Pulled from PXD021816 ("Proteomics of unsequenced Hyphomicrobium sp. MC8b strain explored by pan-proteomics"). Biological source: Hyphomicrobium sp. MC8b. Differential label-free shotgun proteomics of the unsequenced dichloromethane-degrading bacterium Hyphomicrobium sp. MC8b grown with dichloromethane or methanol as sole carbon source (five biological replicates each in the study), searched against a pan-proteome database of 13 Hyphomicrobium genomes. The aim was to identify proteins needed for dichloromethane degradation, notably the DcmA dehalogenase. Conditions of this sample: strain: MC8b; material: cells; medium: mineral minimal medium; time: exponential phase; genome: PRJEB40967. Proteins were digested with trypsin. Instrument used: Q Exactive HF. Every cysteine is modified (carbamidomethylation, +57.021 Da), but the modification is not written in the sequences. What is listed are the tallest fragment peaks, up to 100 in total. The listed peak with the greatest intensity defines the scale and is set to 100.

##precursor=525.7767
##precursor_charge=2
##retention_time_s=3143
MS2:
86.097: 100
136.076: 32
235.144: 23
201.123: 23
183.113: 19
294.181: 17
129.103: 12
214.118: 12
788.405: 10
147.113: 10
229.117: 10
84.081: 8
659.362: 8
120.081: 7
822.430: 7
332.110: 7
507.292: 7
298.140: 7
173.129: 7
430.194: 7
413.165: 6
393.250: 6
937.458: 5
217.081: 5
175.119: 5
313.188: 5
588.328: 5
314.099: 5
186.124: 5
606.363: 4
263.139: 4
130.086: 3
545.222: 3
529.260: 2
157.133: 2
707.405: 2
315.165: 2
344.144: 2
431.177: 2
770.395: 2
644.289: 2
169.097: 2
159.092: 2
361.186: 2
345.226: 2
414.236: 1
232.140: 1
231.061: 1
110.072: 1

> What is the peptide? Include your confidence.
{"LDDTVNVFK": "secure"}

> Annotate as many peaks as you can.
84.081,imm(K-NH3)
86.097,imm(L/I)
120.081,imm(F)
129.103,y1-H2O
130.086,y1-NH3
147.113,y1
186.124,internal-VN-CO
201.123,a2
214.118,internal-VN
217.081,internal-DT
229.117,b2
231.061,internal-DD
294.181,y2
313.188,internal-VNV
314.099,internal-DDT-H2O
315.165,internal-TVN
332.110,internal-DDT
344.144,b3
361.186,internal-NVF
393.250,y3
414.236,internal-TVNV
430.194,internal-DTVN
431.177,internal-DDTV
507.292,y4
606.363,y5
707.405,y6
822.430,y7
937.458,y8